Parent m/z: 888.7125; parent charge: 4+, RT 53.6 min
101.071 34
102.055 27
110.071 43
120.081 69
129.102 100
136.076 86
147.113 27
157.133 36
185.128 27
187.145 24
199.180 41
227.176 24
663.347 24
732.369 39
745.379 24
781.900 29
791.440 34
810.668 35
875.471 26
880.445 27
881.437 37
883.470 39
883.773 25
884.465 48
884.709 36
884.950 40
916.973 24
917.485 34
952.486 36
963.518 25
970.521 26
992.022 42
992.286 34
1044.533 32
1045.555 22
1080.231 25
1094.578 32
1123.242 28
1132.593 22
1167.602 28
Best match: AIEFGFNKEELAEARSNITAAAENAIKSWATAK
Match confidence: tentative
Observed mass: 3550.821 Da
Peaks accounted for:
147.113	y(1)
663.347	y(6)
791.440	y(7)
1080.231	y(30)³⁺
1123.242	y(31)³⁺
185.128	b(2)
1167.602	b(22)²⁺
129.102	y(1)-H2O
157.133	a(2)
884.465	parent-NH3⁴⁺
102.055	E immonium
120.081	F immonium
884.709	parent-NH3⁴⁺ 13C

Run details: The sample was sourced from Akkermansia muciniphila ATCC BAA-835. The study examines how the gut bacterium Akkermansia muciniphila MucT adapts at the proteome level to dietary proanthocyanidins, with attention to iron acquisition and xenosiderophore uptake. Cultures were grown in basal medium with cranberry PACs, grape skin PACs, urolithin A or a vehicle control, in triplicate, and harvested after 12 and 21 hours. Sample details: strain: MucT (ATCC BAA-835); material: cells; medium: basal medium; treatment: vehicle control; time: 12 h. Protease for the digest: trypsin. Fragmentation was carried out by HCD, with Orbitrap Exploris 480 as the instrument.